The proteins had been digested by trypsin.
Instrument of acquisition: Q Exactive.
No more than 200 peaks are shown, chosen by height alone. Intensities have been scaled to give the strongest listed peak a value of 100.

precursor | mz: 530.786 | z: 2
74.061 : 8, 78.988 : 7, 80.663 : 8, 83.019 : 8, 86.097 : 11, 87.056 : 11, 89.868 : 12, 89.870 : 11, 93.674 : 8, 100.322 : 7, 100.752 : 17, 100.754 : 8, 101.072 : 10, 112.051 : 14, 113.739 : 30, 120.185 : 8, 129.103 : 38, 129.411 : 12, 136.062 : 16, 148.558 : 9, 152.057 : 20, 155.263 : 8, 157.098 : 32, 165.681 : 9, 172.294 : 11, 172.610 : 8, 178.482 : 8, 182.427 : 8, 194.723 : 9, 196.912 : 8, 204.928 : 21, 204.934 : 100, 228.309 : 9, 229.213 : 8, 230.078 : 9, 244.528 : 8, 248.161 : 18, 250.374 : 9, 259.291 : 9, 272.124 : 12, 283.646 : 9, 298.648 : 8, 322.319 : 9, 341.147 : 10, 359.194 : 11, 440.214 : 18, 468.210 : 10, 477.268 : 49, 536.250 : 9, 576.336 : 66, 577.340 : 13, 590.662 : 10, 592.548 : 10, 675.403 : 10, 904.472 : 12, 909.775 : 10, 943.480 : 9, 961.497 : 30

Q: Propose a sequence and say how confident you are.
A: VGDNVVTQTK
Est. probability: 99%

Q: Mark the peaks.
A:
576.336,y5
477.268,y4
129.103,a2
157.098,b2
961.497,y9
248.161,y2
577.340,y5 iso1
272.124,b3
904.472,y8
87.056,Imm-N
359.194,y3-NH3
675.403,y6
101.072,Imm-Q
468.210,b5-NH3
943.480,y9-H2O
74.061,Imm-T

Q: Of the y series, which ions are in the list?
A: y2, y4, y5, y6, y8 and y9.

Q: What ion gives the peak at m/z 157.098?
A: The ion at m/z 157.098 is b2, corresponding to the first 2 residues (VG), charge 1+.

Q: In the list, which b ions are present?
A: b2 and b3.

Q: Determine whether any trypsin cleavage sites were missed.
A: Zero.